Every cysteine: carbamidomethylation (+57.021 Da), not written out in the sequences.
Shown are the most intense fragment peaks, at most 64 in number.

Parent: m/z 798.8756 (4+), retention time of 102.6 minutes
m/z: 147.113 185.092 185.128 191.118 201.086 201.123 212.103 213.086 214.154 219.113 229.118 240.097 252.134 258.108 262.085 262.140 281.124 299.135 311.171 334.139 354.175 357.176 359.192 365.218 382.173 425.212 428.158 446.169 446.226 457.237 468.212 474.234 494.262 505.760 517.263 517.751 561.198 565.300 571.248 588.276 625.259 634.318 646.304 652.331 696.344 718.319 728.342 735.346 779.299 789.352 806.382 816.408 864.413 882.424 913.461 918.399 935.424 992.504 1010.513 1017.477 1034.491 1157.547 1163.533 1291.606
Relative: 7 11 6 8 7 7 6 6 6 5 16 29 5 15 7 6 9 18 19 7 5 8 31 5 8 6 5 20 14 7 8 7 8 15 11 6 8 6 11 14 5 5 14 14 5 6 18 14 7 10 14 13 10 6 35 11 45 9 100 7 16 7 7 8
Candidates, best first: {"NPVNYFAEVEQIAFDPSNM(ox)PPGIEASPDK": 0.99}
Elemental formula: C142H210N34O48S | Calculated mass: 3191.4757 Da | Share of listed intensity explained: 88% | Protein: Catalase (CAT, P04040) | Protein positions: 321-349 | Organism: Homo sapiens
Ions assigned: y10 1010.513, b8 935.424, y9 913.461, y3 359.192, internal EQ-H2O 240.097, internal PSNM(ox) 446.169, b3 311.171, internal PSN 299.135, y14^2 728.342, b9 1034.491, internal EV 229.118, internal EQ 258.108, y10^2 505.760, b6 735.346, b5 588.276, y4 446.226, b7 806.382, y6 646.304, y8 816.408, b5-NH3 571.248, y5 517.263, b8-NH3 918.399, internal PS 185.092, b7-NH3 789.352, internal PSN-H2O 281.124, y10-H2O 992.504, internal FA-CO 191.118, internal YFA 382.173, internal PPGIE 494.262, internal VEQ 357.176, b11 1291.606, internal NM(ox) 262.085, internal AFD 334.139, internal EV-CO 201.123, internal AE 201.086, y1 147.113, y11 1157.547, b10 1163.533, y9^2 457.237, internal PVNY 474.234, b2 212.103, b6-NH3 718.319, internal PPGIEA 565.300, b4 425.212, internal DP 213.086, y2 262.140, internal IA 185.128, y14-CH4SO^2 696.344, internal PPGI 365.218, internal FA 219.113, internal PPG 252.134

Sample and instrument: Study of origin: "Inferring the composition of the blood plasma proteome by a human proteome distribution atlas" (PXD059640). Taxon: Homo sapiens. The sample was digested using trypsin. Note that the data were acquired on Q Exactive with HCD fragmentation.